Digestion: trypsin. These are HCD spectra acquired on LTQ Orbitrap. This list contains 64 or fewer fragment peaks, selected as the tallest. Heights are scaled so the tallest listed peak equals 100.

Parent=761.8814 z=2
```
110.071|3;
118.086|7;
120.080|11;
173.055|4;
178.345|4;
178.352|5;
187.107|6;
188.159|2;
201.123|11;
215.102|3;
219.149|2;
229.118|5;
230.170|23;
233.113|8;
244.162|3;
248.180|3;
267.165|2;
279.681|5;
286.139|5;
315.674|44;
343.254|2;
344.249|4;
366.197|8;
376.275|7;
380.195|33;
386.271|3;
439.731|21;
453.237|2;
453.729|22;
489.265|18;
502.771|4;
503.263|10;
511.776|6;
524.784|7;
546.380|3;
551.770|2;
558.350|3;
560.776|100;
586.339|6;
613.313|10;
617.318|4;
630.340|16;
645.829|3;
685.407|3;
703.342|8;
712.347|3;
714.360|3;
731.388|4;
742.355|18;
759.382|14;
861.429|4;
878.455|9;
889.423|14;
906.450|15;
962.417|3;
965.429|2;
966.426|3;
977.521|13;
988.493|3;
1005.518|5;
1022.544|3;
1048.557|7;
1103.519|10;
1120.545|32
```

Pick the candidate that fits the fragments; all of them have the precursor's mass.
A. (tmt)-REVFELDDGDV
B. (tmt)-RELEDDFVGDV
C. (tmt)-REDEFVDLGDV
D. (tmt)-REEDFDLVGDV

Answer: C

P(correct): 99%
Annotated peaks:
y1	118.086
imm. F	120.080
internal-GD	173.055
internal-DL-CO	201.123
y2-H2O	215.102
internal-DL	229.118
cleaved tag	230.170
y2	233.113
internal-DLG	286.139
b1	386.271
b5++	453.729
b6++	503.263
b7-H2O++	551.770
b7++	560.776
b3-NH3	613.313
y6	617.318
b3	630.340
b9++	645.829
b10++	703.342
a4	731.388
b4-NH3	742.355
b4	759.382
a5	878.455
b5-NH3	889.423
b5	906.450
a6	977.521
b6-NH3	988.493
b6	1005.518
b7-NH3	1103.519
b7	1120.545